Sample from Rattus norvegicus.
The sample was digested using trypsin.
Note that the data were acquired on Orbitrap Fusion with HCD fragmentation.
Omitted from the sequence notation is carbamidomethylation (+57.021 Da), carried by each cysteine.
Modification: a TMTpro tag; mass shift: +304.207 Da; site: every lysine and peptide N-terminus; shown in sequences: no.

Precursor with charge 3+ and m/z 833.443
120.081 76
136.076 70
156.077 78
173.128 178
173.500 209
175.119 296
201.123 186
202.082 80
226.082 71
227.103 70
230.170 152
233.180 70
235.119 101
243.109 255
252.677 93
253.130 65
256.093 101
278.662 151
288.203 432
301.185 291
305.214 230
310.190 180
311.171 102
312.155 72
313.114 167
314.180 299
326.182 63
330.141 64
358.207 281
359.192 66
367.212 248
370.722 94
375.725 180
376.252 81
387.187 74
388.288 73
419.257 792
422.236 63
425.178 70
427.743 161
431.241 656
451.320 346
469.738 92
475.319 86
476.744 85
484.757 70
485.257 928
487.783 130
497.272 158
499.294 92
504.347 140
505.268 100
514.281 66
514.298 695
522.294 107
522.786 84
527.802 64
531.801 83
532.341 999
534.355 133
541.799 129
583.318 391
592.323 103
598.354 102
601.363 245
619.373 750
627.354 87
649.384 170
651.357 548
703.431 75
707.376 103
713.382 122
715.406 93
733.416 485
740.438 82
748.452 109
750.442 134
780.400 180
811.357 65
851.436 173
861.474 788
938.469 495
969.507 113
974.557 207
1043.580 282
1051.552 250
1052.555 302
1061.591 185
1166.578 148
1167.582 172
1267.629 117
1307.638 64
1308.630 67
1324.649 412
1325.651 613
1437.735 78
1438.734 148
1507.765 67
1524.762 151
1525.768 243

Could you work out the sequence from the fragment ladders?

With m/z 833.443 and charge 3+, the precursor has a neutral mass of 2497.307 Da.

y series, C-terminal end first, starting from the mass of water plus a proton (19.018):
y1 175.119: +156.101 = R
y2 288.203: +113.084 = L/I
y4 514.298: +226.095 = possibly E + P (order not shown)
y5 651.357: +137.059 = H
y6 780.400: +129.043 = E
y7 851.436: +71.036 = A
y8 938.469: +87.033 = S
y9 1051.552: +113.083 = L/I
y10 1166.578: +115.026 = D
y11 1267.629: +101.051 = T
y12 1324.649: +57.020 = G
y13 1437.735: +113.086 = L/I
y14 1524.762: +87.027 = S
Taking the last y ion from MH+ leaves 973.55 = residues left unassigned

b ladder, starting at 1.007 for a proton, read from the N-terminus:
b1 419.257: +418.250 = N with the terminal +304.21
b2 532.341: +113.084 = L/I
b3 619.373: +87.032 = S
b4 733.416: +114.043 = N
b5 861.474: +128.058 = Q
b6 974.557: +113.083 = L/I
b7 1061.591: +87.034 = S

What the steps support is NLSNQLSLGTDLSAEH[226.095 Da]LR; they leave the rest open. L is written for L/I.

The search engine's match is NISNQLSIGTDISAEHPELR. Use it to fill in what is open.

226.095 = PE (calculated 226.095)
The whole peptide comes to 2497.310 Da, against 2497.307 measured.

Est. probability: 0.99
Annotation: 173.128 = internal-IS-CO, 175.119 = y1+, 201.123 = internal-IS, 202.082 = internal-SN, 227.103 = internal-PE, 235.119 = internal-HP, 243.109 = internal-NQ, 288.203 = y2+, 305.214 = intact tag, 326.182 = y5++, 330.141 = internal-SNQ, 359.192 = internal-SIGT, 387.187 = internal-IGTD, 419.257 = b1+, 425.178 = internal-SAEH, 469.738 = y8++, 497.272 = y4-NH3+, 504.347 = a2+, 514.298 = y4+, 532.341 = b2+, 601.363 = b3-H2O+, 619.373 = b3+, 651.357 = y5+, 715.406 = b4-H2O+, 733.416 = b4+, 780.400 = y6+, 851.436 = y7+, 861.474 = b5+, 938.469 = y8+, 974.557 = b6+, 1043.580 = b7-H2O+, 1051.552 = y9+, 1052.555 = y9+ iso1, 1061.591 = b7+, 1166.578 = y10+, 1167.582 = y10+ iso1, 1267.629 = y11+, 1324.649 = y12+, 1325.651 = y12+ iso1, 1437.735 = y13+, 1524.762 = y14+, 1525.768 = y14+ iso1